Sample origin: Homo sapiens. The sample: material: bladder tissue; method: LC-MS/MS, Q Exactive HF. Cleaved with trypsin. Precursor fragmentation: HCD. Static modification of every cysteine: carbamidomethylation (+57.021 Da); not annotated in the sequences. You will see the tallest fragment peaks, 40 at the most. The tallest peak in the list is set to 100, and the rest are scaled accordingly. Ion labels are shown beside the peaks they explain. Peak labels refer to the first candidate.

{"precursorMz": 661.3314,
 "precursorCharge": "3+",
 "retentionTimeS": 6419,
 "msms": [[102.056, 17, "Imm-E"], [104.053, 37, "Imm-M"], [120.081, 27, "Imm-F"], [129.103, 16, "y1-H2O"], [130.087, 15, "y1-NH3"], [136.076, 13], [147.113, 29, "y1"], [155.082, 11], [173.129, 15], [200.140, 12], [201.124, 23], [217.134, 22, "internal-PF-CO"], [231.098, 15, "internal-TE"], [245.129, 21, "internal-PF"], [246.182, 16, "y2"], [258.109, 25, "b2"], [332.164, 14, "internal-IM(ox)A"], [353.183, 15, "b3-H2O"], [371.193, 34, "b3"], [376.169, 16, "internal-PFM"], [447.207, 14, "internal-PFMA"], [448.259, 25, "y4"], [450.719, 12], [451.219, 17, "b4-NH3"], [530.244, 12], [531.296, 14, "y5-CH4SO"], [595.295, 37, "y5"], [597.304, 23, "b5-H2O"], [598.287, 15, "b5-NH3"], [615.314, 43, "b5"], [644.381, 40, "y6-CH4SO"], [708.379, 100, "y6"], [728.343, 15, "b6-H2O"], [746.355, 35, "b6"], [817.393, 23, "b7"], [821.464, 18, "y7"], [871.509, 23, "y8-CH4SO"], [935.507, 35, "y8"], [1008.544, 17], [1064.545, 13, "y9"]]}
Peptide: QELPFMATENIIM(ox)AMVK
Assignment confidence: fairly high
Chemical formula: C87H144N20O26S3
Theoretical neutral mass: 1980.9723 Da
Precursor mass error: +0.0 ppm
Bond coverage: 13 of 16
Protein's organism: Homo sapiens
Stretches of unproven order: Q1-E2, P4-F5, A14-M15